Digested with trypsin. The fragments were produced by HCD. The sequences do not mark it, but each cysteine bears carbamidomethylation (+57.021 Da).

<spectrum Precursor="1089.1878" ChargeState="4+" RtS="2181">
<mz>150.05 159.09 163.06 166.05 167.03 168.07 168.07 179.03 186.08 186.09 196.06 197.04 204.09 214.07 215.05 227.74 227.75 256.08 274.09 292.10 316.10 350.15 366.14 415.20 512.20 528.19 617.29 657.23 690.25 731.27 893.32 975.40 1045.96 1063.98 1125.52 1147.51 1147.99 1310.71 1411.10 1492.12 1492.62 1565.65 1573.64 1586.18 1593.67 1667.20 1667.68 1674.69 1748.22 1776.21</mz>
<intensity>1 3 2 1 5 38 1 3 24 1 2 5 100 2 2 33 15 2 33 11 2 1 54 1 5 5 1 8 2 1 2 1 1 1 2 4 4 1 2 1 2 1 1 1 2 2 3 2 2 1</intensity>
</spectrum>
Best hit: no confident match